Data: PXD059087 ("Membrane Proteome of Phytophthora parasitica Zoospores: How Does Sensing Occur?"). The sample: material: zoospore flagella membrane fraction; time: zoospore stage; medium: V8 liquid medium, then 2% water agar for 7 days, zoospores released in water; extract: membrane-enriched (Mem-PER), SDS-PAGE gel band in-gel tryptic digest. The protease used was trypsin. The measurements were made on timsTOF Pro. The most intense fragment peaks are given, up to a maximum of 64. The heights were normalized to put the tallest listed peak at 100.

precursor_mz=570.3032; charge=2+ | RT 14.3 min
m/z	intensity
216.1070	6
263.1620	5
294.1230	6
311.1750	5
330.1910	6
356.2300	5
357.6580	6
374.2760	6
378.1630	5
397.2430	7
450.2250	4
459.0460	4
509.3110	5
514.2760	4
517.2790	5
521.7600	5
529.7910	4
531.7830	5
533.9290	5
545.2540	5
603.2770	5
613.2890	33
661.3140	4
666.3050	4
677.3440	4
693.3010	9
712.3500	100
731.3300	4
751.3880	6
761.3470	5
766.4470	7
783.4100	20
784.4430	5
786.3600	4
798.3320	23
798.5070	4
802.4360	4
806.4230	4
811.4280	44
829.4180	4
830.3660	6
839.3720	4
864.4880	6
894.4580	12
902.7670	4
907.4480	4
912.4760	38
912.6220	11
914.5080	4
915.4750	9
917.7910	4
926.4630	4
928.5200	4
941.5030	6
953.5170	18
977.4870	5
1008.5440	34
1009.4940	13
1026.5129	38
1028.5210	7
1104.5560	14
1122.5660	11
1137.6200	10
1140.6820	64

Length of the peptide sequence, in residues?
10 residues long.

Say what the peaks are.
- 450.2250: y4
- 613.2890: y5
- 811.4280: y7
- 912.4760: y8
- 1026.5129: y9
- 894.4580: y8-18
- 1009.4940: y9-17
- 311.1750: b3-18
- 509.3110: b5-18

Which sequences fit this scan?
INTVVYDTSK, probability 0.99

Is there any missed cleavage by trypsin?
No.

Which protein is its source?
Glycoside hydrolase (L917_14528, W2KLF8), residues 164 to 173; the same sequence is also encoded elsewhere (other genes: 2).